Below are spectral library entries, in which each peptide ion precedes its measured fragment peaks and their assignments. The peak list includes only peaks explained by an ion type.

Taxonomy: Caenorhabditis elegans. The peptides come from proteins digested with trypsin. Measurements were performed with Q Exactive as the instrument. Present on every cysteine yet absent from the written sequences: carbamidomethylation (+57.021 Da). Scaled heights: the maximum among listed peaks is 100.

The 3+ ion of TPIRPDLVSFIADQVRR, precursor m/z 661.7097
175.119/17 y1;
279.677/41 y4(2+);
429.254/2 y7(2+);
468.291/2 b4;
481.277/4 b9-H2O(2+);
490.283/4 b9(2+);
541.321/2 y4-NH3;
647.368/100 b12-NH3(2+);
652.379/14 y11(2+);
655.705/12 prec-H2O(3+);
680.376/7 b6;
727.386/14 y6-NH3;
744.404/6 y6;
758.417/16 y13(2+);
793.457/7 b7;
840.468/5 y7-NH3;
904.998/9 b16(2+);
979.559/5 b9;
986.559/5 y8-H2O;
987.552/20 y8-NH3;
1126.623/8 b10;
1425.773/13 b13
ID confidence: 99%